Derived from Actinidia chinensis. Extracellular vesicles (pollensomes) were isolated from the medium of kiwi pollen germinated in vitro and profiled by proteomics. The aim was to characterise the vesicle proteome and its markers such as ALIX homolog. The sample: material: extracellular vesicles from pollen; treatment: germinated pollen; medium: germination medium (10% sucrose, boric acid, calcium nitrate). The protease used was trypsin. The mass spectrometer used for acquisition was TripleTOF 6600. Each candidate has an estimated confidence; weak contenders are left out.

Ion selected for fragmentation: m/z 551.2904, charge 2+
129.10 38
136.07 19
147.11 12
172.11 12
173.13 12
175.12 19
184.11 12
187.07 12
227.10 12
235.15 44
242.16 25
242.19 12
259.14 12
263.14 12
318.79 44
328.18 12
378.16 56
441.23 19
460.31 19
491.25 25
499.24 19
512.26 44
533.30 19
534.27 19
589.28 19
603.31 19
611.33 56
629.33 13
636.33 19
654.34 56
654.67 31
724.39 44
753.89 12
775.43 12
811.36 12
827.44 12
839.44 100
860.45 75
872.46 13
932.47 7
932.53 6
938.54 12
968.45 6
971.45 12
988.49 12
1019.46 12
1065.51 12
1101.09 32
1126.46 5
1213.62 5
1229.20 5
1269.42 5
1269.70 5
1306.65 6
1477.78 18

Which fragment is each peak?
136.07 [Imm-Y], 235.15 [a2], 263.14 [b2], 378.16 [b3], 441.23 [y3], 491.25 [b4], 512.26 [y4], 611.33 [y5], 839.44 [y7]

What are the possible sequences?
1. YVDLVAEHR, probability 99%

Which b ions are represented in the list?
b2, b3 and b4.

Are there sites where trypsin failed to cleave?
None.

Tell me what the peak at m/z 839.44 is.
m/z 839.44, ion y7, the last 7 residues (DLVAEHR), charge 1+.

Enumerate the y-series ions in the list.
y3, y4, y5 and y7.